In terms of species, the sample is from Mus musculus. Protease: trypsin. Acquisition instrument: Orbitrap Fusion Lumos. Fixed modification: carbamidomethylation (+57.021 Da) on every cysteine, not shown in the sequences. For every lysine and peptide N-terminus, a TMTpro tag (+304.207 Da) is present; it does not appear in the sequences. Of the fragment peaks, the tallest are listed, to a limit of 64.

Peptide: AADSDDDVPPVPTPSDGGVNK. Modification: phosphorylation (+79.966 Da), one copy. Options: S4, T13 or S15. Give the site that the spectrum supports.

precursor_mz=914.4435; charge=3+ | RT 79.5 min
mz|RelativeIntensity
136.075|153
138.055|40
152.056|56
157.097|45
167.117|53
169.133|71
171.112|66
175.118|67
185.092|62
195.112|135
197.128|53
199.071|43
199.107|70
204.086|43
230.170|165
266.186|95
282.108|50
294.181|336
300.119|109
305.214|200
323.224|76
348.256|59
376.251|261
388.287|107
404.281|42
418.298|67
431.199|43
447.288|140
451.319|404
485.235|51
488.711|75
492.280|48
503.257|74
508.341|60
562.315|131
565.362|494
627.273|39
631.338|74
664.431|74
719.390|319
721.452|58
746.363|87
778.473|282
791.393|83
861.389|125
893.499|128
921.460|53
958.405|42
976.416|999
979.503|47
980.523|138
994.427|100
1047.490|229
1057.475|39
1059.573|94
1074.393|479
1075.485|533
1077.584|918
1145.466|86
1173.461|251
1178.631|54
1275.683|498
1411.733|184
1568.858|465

Evidence: b7 at 1074.393, y10 at 1275.683 and y13 at 1568.858. Fits S4. Does not fit T13. Ion(s) b7 at 1074.393, y8 at 1077.584 and y10 at 1275.683: match for S4, no match for S15. The modification resides on S4; written in full, AADS[Phospho]DDDVPPVPTPSDGGVNK.

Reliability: very strong
Peak annotations: 157.10 (int(GV)), 167.12 (int(PP-CO)), 169.13 (int(VP-CO)), 171.11 (int(PT-CO)), 185.09 (int(PS)), 195.11 (int(PP)), 197.13 (int(VP)), 199.11 (int(PT)), 282.11 (int(PSD-H2O)), 294.18 (int(VPP)), 300.12 (int(PSD)), 305.21 (cleaved tag), 348.26 (a1), 376.25 (b1), 447.29 (b2), 451.32 (y1), 492.28 (int(PPVPT)), 562.32 (b3), 565.36 (y2), 631.34 (b4-H3PO4), 664.43 (y3), 721.45 (y4), 746.36 (b5-H3PO4), 778.47 (y5), 861.39 (b6-H3PO4), 893.50 (y6), 976.42 (b7-H3PO4), 980.52 (y7), 1059.57 (y8-H2O), 1074.39 (b7), 1075.49 (b8-H3PO4), 1077.58 (y8), 1145.47 (a8), 1173.46 (b8), 1178.63 (y9), 1275.68 (y10), 1568.86 (y13)